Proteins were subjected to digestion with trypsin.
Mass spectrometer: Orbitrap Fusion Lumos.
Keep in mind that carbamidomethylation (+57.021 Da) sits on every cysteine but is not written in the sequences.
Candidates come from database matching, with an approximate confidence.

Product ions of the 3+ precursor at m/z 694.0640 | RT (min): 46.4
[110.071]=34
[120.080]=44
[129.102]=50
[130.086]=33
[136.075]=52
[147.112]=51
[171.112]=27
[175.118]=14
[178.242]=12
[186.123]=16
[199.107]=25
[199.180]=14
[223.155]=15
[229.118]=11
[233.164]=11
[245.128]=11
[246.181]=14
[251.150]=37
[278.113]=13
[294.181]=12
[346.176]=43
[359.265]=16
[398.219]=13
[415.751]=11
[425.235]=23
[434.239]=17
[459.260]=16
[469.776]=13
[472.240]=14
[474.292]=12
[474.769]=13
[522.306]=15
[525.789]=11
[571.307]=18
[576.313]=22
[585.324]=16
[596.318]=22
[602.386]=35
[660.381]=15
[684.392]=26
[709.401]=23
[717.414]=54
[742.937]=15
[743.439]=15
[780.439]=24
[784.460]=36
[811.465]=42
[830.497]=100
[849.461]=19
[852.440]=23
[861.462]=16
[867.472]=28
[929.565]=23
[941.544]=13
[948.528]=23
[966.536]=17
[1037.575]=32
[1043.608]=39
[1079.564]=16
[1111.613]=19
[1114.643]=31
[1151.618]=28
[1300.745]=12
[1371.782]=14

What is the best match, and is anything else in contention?
1. TPFIHLASVANVLDKDLVK - 99%

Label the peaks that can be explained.
immonium H 110.071 | immonium F 120.080 | y1-H2O+ 129.102 | y1-NH3+ 130.086 | y1+ 147.112 | a2+ 171.112 | b2+ 199.107 | int(IH-CO) 223.155 | int(LD) 229.118 | int(PF) 245.128 | y2+ 246.181 | int(IH) 251.150 | b3+ 346.176 | y3+ 359.265 | int(FIH) 398.219 | y7++ 415.751 | b8-H2O++ 425.235 | b8++ 434.239 | b4+ 459.260 | int(LDKD) 472.240 | y4+ 474.292 | b9-H2O++ 474.769 | y9++ 522.306 | b11++ 576.313 | b5+ 596.318 | y5+ 602.386 | y18+++ 660.381 | b6+ 709.401 | y6+ 717.414 | y14++ 742.937 | y14++ isotope 743.439 | b7+ 780.439 | y15++ 811.465 | y7+ 830.497 | b8-H2O+ 849.461 | b16++ 861.462 | b8+ 867.472 | y8+ 929.565 | y17++ 941.544 | b9-H2O+ 948.528 | b9+ 966.536 | b10+ 1037.575 | y9+ 1043.608 | y10+ 1114.643 | b11+ 1151.618 | y12+ 1300.745 | y13+ 1371.782